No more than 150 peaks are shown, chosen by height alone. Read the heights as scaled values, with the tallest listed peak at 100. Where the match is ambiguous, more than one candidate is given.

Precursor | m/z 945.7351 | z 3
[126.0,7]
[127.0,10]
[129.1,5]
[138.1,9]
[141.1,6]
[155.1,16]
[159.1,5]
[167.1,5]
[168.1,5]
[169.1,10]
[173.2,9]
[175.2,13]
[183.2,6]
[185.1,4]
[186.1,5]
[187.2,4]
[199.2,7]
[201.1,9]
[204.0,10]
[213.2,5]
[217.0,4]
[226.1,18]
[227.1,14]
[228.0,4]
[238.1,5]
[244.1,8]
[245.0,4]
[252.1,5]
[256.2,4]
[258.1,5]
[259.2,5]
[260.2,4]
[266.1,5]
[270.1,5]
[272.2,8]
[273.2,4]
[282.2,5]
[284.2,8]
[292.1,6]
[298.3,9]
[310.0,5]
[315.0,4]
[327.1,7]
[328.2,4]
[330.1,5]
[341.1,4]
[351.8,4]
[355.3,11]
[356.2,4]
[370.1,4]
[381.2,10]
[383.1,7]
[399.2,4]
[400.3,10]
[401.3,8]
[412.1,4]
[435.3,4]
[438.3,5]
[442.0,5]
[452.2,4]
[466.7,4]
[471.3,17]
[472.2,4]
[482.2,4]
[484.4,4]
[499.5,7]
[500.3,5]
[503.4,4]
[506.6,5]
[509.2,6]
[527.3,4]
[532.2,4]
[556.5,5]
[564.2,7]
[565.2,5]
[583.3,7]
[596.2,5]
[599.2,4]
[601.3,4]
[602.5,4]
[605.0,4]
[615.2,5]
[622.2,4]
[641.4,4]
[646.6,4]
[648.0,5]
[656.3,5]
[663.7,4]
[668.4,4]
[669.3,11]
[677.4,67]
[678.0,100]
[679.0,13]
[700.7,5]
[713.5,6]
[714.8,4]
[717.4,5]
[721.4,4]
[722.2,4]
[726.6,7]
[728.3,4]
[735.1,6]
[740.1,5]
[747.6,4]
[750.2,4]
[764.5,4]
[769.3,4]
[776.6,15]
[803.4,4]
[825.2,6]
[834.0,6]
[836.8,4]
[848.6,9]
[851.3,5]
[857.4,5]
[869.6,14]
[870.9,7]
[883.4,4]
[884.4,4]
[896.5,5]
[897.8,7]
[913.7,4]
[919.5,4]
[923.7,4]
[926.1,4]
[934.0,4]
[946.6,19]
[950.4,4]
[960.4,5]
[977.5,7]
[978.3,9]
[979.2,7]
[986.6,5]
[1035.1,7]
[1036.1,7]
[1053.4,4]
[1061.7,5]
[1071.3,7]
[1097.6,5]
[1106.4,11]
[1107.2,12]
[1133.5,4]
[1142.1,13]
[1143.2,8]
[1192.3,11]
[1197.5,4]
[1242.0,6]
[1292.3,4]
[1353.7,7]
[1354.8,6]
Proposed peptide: GPAETAAADSEADT(+79.97)DPEEERIEAGPAR
Confidence: fairly confident, 95%
Also possible: none found
Theoretical neutral mass: 2834.1880 Da; Intensity explained: 23%; Bond coverage: 11 of 26; Source protein: F-box only protein 31 (Fbxo31, Q3TQF0); Protein positions: 24-50; Species: Mus musculus; Residues whose order the peaks leave open: G1-P2, T5-A6, D9-D15, P16-E19, I21-E22, G24-A26
Fragment ions: y1 = 175.2; y4 = 400.3; y5 = 471.3; y7 = 713.5; y8 = 869.6; y12 = 1353.7; y12^2 = 677.4; b2 = 155.1; b3 = 226.1; b4 = 355.3; b6 = 527.3; b8 = 669.3; y14-H3PO4^2 = 776.6; y23-H3PO4^2 = 1192.3; b2-NH3 = 138.1; a2 = 127.0; y5 13C = 472.2; y12 13C = 1354.8

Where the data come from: Sample species: Mus musculus. Recorded on Orbitrap Fusion Lumos. Fragments were measured at unit resolution, so match them within 0.5 m/z.